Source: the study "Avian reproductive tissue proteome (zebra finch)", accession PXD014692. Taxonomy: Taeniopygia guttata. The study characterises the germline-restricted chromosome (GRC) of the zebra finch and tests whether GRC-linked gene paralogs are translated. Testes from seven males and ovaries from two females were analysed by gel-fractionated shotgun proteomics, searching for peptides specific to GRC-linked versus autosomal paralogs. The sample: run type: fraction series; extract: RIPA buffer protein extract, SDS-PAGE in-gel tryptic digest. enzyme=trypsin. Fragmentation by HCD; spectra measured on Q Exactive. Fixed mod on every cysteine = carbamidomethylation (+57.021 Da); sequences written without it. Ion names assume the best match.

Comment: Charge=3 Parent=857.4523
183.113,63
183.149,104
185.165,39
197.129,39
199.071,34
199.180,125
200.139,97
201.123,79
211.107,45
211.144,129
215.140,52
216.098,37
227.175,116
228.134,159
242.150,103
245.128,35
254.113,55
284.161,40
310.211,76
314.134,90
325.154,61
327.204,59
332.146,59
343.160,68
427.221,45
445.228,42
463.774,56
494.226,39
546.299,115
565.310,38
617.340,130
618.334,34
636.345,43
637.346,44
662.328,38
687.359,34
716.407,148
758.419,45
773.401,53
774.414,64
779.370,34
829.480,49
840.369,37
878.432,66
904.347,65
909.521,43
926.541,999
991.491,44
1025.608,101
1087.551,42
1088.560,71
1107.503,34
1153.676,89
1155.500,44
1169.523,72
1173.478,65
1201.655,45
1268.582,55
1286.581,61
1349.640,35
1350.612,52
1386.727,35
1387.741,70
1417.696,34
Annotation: y5 = 546.299, y6 = 617.340, y7 = 716.407, y8 = 829.480, y9 = 926.541, y9^2 = 463.774, y10 = 1025.608, y11 = 1153.676, b8 = 904.347, b13 = 1417.696, y9-17 = 909.521, b3-18 = 284.161, b11-18 = 1173.478, b12-18 = 1286.581, internal-SI-18 = 183.113, internal-PL-28 = 183.149, internal-VP = 197.129, internal-LL-28 = 199.180, internal-QV-28 = 200.139, internal-SI = 201.123, internal-PL = 211.144, internal-LL = 227.175, internal-QV = 228.134, internal-LQ = 242.150, internal-VPL = 310.211
Likeliest peptide: TSIDDQDELSSLLQVPLVAGTVNR
Conf.: good
Next best: n/a
Modifications: none
Formula: C109H184N30O41
Monoisotopic mass: 2569.3235 Da
Precursor error: +4.5 ppm
Explained intensity: 62%
Cleavages seen: 8 of 23
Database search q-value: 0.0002
Taxon: Taeniopygia guttata
Order not shown by the fragments: T1-E8, L9-L13, G20-R24